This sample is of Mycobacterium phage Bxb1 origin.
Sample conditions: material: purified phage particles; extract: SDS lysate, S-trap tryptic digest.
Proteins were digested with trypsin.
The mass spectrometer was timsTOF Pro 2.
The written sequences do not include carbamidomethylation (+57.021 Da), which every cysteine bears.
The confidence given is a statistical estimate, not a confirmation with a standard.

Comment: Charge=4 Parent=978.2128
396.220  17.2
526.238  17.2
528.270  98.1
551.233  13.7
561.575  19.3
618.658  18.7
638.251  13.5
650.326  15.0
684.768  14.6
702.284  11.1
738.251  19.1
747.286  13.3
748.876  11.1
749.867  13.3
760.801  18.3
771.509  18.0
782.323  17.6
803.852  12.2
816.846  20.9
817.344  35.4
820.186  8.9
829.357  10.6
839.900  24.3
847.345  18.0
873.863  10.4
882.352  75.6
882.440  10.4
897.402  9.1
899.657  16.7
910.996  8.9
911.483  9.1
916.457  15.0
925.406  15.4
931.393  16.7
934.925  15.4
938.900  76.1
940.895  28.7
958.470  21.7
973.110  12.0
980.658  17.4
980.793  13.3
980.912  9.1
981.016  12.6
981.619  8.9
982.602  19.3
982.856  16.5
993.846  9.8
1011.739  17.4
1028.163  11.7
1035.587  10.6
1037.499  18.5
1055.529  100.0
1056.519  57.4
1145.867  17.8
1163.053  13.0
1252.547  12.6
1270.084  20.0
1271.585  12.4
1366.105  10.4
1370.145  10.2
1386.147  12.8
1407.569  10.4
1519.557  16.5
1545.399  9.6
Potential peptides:
* GFSADHSQIAQTKDTMFTGYLDPVQAKDYFAEAEK, 0.60
* anything else, 0.40
Observed mass: 3908.822 Da
Assignments:
396.220  17.2 n/a
526.238  17.2 n/a
528.270  98.1 n/a
551.233  13.7 n/a
561.575  19.3 n/a
618.658  18.7 n/a
638.251  13.5 n/a
650.326  15.0 y11++
684.768  14.6 n/a
702.284  11.1 b7+
738.251  19.1 n/a
747.286  13.3 n/a
748.876  11.1 n/a
749.867  13.3 n/a
760.801  18.3 n/a
771.509  18.0 n/a
782.323  17.6 n/a
803.852  12.2 n/a
816.846  20.9 n/a
817.344  35.4 n/a
820.186  8.9 n/a
829.357  10.6 n/a
839.900  24.3 n/a
847.345  18.0 n/a
873.863  10.4 n/a
882.352  75.6 n/a
882.440  10.4 n/a
897.402  9.1 n/a
899.657  16.7 n/a
910.996  8.9 n/a
911.483  9.1 n/a
916.457  15.0 n/a
925.406  15.4 b9-H2O+
931.393  16.7 n/a
934.925  15.4 n/a
938.900  76.1 n/a
940.895  28.7 n/a
958.470  21.7 n/a
973.110  12.0 n/a
980.658  17.4 n/a
980.793  13.3 n/a
980.912  9.1 n/a
981.016  12.6 n/a
981.619  8.9 n/a
982.602  19.3 n/a
982.856  16.5 n/a
993.846  9.8 n/a
1011.739  17.4 n/a
1028.163  11.7 n/a
1035.587  10.6 n/a
1037.499  18.5 n/a
1055.529  100.0 n/a
1056.519  57.4 n/a
1145.867  17.8 n/a
1163.053  13.0 n/a
1252.547  12.6 n/a
1270.084  20.0 y22++
1271.585  12.4 n/a
1366.105  10.4 n/a
1370.145  10.2 b25++
1386.147  12.8 n/a
1407.569  10.4 n/a
1519.557  16.5 n/a
1545.399  9.6 n/a